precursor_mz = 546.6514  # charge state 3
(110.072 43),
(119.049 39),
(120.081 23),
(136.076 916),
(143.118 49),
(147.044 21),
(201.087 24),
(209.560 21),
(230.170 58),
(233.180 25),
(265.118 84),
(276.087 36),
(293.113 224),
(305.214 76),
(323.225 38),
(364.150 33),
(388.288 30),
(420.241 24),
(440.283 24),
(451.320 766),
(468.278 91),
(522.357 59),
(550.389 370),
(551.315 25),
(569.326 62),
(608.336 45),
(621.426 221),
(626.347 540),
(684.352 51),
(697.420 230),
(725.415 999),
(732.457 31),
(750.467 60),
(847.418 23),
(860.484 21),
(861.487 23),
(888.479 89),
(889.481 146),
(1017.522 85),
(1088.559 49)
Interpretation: [TMTpro]-YTGVYEAVK[TMTpro] (prob. 99%)
Formula: C64[13C]14H122N12[15N]4O21; Monoisotopic mass: 1636.9322 Da; Precursor mass error: +0.1 ppm; Bond coverage: 8 of 8; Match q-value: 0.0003; Source protein: Malate dehydrogenase (MDH1, A0A9F2R429); Position in protein: 206-214; Organism: Python bivittatus; Neutral mass: 1636.932 Da
Fragment assignments:
y1 451.320
y2 550.389
y3 621.426
y4 750.467
b1 468.278
b2 569.326
b3 626.347
b4 725.415
b5 888.479
b6 1017.522
b7 1088.559
y4-H2O 732.457
b2-H2O 551.315
b3-H2O 608.336
a1 440.283
a4 697.420
a5 860.484
internal-EA 201.087
internal-YE-CO 265.118
internal-YE 293.113
internal-YEA 364.150
imm. Y 136.076
tag ion 305.214
a5 isotope 861.487

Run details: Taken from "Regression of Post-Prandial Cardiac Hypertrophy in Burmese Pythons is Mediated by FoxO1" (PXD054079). Sample source (organism): Python bivittatus. Sample conditions: material: heart ventricle tissue; mixed: pooled feeding timepoints (TMT multiplex). The digestion used trypsin. Acquisition was done on Q Exactive HF-X. Processing: isotope clusters collapsed and converted to charge 1; other peaks left as measured.